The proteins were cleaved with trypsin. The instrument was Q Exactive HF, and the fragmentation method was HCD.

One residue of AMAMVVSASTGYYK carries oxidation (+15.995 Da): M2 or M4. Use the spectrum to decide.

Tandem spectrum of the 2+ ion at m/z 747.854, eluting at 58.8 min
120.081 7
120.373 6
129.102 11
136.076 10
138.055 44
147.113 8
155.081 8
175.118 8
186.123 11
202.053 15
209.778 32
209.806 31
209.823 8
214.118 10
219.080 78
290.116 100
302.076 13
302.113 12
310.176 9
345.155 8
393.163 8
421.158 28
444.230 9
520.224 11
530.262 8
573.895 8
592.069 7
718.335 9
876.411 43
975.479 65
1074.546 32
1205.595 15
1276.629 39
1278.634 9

Localized to M2: AM(ox)AMVVSASTGYYK. Localization to M2 is in line with b2 at 219.080, b3 at 290.116 and y12 at 1276.629; localization to M4 is not.

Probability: 99%
Identified fragments: 129.102 -> y1-H2O, 136.076 -> imm(Y), 147.113 -> y1, 155.081 -> b2-CH4SO, 219.080 -> b2, 290.116 -> b3, 310.176 -> y2, 393.163 -> a4, 421.158 -> b4, 520.224 -> b5, 530.262 -> y4, 718.335 -> y6, 876.411 -> y8, 975.479 -> y9, 1074.546 -> y10, 1205.595 -> y11, 1276.629 -> y12